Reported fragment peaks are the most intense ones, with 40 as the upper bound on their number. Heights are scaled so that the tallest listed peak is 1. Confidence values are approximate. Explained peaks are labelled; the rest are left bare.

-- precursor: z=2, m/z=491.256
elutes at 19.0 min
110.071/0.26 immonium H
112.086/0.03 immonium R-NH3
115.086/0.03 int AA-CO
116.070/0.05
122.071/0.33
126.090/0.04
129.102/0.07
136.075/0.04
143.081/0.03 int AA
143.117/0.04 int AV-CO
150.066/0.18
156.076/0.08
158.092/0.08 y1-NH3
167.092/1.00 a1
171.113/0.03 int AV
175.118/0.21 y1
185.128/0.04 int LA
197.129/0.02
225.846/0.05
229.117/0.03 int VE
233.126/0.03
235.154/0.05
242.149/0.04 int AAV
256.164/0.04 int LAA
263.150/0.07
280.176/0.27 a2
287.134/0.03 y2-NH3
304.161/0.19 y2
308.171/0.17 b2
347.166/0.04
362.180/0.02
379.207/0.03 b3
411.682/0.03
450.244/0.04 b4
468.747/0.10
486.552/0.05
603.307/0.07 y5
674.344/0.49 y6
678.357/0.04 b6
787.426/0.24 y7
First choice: H[+57.0215]LAAVEER
Probability correct: 55%
Also possible: [+57.0215]-HLAAVEER (35%)
The doubt is over which residue is modified.
Neutral mass: 980.497 Da

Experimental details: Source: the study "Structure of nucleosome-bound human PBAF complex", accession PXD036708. Sampled organism(s): Homo sapiens. The sample: strain: Expi293F; material: purified recombinant PBAF complex bound to acetylated nucleosome; treatment: DSS cross-linking with ADP-BeF3. For digestion, trypsin was used. The instrument was Q Exactive, and the fragmentation method was HCD.